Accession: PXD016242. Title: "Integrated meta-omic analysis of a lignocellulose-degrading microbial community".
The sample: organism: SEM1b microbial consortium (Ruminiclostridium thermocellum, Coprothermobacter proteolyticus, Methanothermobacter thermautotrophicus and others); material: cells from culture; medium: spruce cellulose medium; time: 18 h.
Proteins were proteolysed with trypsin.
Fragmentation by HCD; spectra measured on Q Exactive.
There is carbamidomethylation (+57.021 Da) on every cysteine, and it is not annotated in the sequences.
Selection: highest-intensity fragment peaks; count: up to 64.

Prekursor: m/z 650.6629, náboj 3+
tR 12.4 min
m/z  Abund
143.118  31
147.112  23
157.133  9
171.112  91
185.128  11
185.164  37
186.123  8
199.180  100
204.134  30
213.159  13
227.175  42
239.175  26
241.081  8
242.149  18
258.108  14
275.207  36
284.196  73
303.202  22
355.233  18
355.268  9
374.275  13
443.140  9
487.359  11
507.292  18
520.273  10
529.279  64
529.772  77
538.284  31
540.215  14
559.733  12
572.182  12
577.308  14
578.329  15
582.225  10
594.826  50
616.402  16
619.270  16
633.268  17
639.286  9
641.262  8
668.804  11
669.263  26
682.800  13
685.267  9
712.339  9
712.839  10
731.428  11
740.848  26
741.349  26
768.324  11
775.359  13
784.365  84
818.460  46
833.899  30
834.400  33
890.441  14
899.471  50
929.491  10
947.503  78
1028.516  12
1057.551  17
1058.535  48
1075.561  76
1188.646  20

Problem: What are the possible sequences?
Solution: VALVSGGGSGHEPSHAGFVGK
Certainty: very strong, 99%

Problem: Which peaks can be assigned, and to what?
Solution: 143.118 is a(2), 147.112 is y(1), 171.112 is b(2), 186.123 is y(2)-H2O, 204.134 is y(2), 284.196 is b(3), 303.202 is y(3), 507.292 is y(5), 578.329 is y(6), 712.339 is y(15) 2+, 712.839 is y(15) 2+ isotope, 740.848 is y(16) 2+, 741.349 is y(16) 2+ isotope, 775.359 is y(17)-H2O 2+, 784.365 is y(17) 2+, 833.899 is y(18) 2+, 834.400 is y(18) 2+ isotope, 890.441 is y(19) 2+, 899.471 is y(9), 1028.516 is y(10)

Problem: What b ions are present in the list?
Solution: b2 and b3.

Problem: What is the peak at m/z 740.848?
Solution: The peak at m/z 740.848 comes from y(16) 2+, that is, the last 16 residues (GGGSGHEPSHAGFVGK), charge 2+.